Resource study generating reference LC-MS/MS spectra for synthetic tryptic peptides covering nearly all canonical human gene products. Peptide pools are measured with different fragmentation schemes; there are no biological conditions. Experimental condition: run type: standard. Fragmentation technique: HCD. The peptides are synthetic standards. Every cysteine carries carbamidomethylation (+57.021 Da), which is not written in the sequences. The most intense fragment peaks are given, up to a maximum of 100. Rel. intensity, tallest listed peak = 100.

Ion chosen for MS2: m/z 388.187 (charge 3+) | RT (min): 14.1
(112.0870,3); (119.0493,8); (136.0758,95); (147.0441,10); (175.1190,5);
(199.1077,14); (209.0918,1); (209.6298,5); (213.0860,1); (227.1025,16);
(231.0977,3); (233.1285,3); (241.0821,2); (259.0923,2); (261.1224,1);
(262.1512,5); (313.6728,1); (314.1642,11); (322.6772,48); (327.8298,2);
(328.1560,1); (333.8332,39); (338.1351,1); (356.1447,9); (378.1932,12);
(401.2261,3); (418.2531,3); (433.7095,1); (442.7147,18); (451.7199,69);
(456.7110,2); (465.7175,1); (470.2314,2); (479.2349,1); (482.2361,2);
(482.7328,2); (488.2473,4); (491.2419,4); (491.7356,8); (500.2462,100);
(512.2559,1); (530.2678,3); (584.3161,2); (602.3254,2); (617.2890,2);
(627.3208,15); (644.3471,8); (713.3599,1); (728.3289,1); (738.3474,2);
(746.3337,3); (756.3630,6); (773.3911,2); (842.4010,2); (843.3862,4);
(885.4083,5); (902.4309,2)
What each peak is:
ion	m/z
y8 2+	500.2462
immonium Y	136.0758
y7 2+	451.7199
y5 2+	322.6772
y8 3+	333.8332
y7-H2O 2+	442.7147
int. PE	227.1025
y5-NH3	627.3208
int. PE-CO	199.1077
y6-H2O 2+	378.1932
y5-NH3 2+	314.1642
int. PEE	356.1447
y5	644.3471
y8-NH3 2+	491.7356
y6-NH3	756.3630
y3 2+	209.6298
y7-NH3	885.4083
y1	175.1190
y2	262.1512
y8-H2O 2+	491.2419
y3-NH3	401.2261
y3	418.2531
int. EE-CO	231.0977
y4-NH3	530.2678
a2	233.1285
immonium R-NH3	112.0870
y7	902.4309
y6	773.3911
int. EE	259.0923
int. EE-H2O	241.0821
int. PEE-H2O	338.1351
b2	261.1224
y5-H2O 2+	313.6728
int. PE-H2O	209.0918
Peptide call: YPEEPERSR
Confidence: confident
PTMs: none
Molecular formula: C49H75N15O18
Monoisotopic mass: 1161.5415 Da
Intensity explained: 90%
Bonds covered: 7 of 8
Precursor neutral mass: 1161.539 Da
Residues whose order the peaks leave open: P5-E6